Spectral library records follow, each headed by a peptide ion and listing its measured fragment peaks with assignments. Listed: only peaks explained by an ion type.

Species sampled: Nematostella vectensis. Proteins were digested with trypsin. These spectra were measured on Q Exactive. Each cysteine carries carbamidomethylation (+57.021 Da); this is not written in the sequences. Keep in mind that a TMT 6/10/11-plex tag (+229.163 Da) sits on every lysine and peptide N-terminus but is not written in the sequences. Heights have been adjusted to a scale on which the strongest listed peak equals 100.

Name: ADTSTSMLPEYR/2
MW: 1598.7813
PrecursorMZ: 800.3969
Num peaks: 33
104.053 11 M immonium
112.087 5 R-NH3 immonium
136.075 15 Y immonium
158.092 13 y1-NH3
175.118 52 y1
199.107 7 internal PE-CO
227.102 17 internal PE
230.169 91 intact tag
273.211 18 a1
301.206 20 b1
321.155 22 y2-NH3
338.181 100 y2
390.164 6 internal PEY
416.233 48 b2
517.279 12 b3
547.249 34 y4-NH3
564.276 19 y4
604.312 10 b4
677.360 9 y5
705.358 9 b5
774.379 10 b6-H2O
791.389 24 prec-H2O++
808.398 5 y6
895.434 19 y7
905.418 18 b7-H2O
923.430 46 b7
996.476 7 y8
1008.519 8 a8
1036.514 44 b8
1083.513 13 y9
1184.558 45 y10
1262.609 18 b10
1299.585 20 y11
Estimated probability: 0.99

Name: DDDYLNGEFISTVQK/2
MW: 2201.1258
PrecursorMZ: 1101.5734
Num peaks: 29
120.080 11 F immonium
136.075 29 Y immonium
201.123 8 internal IS
230.169 87 intact tag
345.196 20 b1
376.274 47 y1
392.180 9 internal DYL
460.223 35 b2
487.306 6 y2-NH3
504.333 42 y2
575.249 100 b3
603.401 18 y3
704.447 16 y4
710.316 8 a4
738.312 33 b4
791.477 34 y5
823.401 12 a5
851.394 25 b5
904.563 13 y6
965.437 19 b6
1022.461 8 b7
1051.631 13 y7
1123.503 5 a8
1151.502 22 b8
1237.697 9 y9
1298.570 15 b9
1351.736 10 y10
1411.653 7 b10
1681.786 5 b13-NH3
Estimated probability: 0.99